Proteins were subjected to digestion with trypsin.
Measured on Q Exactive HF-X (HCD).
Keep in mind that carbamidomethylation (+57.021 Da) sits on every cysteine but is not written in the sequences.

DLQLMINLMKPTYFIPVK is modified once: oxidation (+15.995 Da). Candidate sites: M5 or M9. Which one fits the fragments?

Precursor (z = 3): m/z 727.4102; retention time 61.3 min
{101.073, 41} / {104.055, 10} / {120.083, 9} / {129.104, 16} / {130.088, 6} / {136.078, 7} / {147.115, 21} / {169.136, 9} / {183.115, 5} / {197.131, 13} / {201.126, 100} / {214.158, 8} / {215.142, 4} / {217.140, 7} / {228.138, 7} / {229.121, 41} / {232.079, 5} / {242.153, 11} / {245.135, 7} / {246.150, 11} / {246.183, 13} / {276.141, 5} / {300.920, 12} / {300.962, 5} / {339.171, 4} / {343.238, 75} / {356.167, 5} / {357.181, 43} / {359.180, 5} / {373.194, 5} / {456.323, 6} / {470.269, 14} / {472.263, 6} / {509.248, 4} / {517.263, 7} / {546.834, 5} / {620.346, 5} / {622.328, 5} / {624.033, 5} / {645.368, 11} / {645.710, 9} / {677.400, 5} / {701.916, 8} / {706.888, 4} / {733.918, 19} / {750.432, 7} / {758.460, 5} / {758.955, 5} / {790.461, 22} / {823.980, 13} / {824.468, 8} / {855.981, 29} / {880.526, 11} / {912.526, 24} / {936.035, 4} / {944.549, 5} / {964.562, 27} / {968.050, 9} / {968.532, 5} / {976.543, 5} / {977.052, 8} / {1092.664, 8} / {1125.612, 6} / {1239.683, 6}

The peptide is DLQLMINLM(+15.99)KPTYFIPVK, with the modification on M9. y10(2+) at 620.346, y12(2+) at 733.918 and y13(2+) at 790.461 can be explained by M9 but not by M5.

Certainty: firm
Identified fragments:
101.07: immonium Q
104.06: immonium M
120.08: immonium F
129.10: y1-H2O
130.09: y1-NH3
136.08: immonium Y
147.12: y1
169.14: internal PV-CO
197.13: internal PV
201.13: a2
214.16: internal LQ-CO
217.14: internal LM-CO
228.14: internal IN
229.12: b2
242.15: internal LQ
245.14: internal LM
246.18: y2
276.14: internal M(+15.99)K
339.17: b3-H2O
343.24: y3
357.18: b3
359.18: internal MIN
373.19: internal QLM
456.32: y4
470.27: b4
472.26: internal LMIN
509.25: internal PTYF
546.83: y9(2+)
620.35: y10(2+)
622.33: internal PTYFI
701.92: y12-CH4SO(2+)
733.92: y12(2+)
758.46: y13-CH4SO(2+)
758.96: y13-CH4SO(2+) M+1
790.46: y13(2+)
823.98: y14-CH4SO(2+)
855.98: y14(2+)
880.53: y15-CH4SO(2+)
912.53: y15(2+)
964.56: y8
968.05: y16-NH3(2+)
1092.66: y9